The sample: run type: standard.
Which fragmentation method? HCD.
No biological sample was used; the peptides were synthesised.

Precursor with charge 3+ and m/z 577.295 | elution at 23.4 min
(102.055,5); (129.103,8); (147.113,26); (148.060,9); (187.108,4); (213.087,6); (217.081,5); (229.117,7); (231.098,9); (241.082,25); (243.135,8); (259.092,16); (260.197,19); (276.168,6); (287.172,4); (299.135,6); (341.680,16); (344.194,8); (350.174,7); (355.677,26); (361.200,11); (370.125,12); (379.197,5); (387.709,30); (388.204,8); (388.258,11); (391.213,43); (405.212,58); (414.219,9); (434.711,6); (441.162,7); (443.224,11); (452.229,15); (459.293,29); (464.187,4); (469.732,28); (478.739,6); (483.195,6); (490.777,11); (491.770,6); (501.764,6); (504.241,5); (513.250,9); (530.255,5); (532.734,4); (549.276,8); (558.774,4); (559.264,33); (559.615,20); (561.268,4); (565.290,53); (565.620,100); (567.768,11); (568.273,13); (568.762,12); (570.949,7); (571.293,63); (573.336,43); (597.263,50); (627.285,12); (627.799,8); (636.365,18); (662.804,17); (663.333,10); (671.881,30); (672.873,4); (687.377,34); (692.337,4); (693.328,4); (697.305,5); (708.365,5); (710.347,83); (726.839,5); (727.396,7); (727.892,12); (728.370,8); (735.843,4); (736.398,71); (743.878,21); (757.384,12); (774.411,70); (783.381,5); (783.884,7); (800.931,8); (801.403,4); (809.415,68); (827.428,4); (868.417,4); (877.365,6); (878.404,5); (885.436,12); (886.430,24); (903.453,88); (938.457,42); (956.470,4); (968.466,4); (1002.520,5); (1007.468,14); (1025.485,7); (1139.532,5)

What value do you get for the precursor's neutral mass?
The neutral mass is 1728.863 Da, from (m/z − 1.00728) × 3.

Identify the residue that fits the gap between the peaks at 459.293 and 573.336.
Between the peaks lies a gap of 114.043, matching asparagine (N), for which the residue mass is 114.043.

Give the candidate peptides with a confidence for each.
{"EEEARLVESNNAQIK": "almost certain, 99%"}

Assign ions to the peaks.
y(1) = 147.113; y(2) = 260.197; y(3) = 388.258; y(4) = 459.293; y(5) = 573.336; y(5)++ = 287.172; y(6) = 687.377; y(6)++ = 344.194; y(7) = 774.411; y(7)++ = 387.709; y(8) = 903.453; y(8)++ = 452.229; y(9) = 1002.520; y(9)++ = 501.764; y(12)++ = 671.881; y(13)++ = 736.398; b(2) = 259.092; b(7) = 827.428; b(7)++ = 414.219; b(8) = 956.470; b(8)++ = 478.739; b(13)++ = 735.843; y(1)-H2O = 129.103; y(7)-NH3 = 757.384; y(7)-NH3++ = 379.197; y(8)-H2O = 885.436; y(8)-NH3 = 886.430; y(8)-H2O++ = 443.224; y(13)-H2O++ = 727.396; y(13)-NH3++ = 727.892; b(2)-H2O = 241.082; b(3)-H2O = 370.125; b(4)-H2O = 441.162; b(5)-H2O = 597.263; b(5)-H2O++ = 299.135; b(6)-H2O = 710.347; b(6)-H2O++ = 355.677; b(7)-H2O = 809.415; b(7)-H2O++ = 405.212; b(8)-H2O = 938.457; b(8)-H2O++ = 469.732; b(9)-H2O = 1025.485; b(9)-H2O++ = 513.250; b(10)-H2O = 1139.532; b(11)-H2O++ = 627.285; b(12)-H2O++ = 662.804; b(13)-H2O++ = 726.839; b(14)-H2O++ = 783.381; a(1) = 102.055; a(2) = 231.098; prec-H2O+++ = 571.293; int ES = 217.081; int VE = 229.117; b(14)-H2O++ isotope = 783.884

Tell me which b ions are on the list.
b2, b7, b8 and b13.

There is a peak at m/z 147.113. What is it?
That peak, m/z 147.113, is y(1): the last residue (K), charge 1+.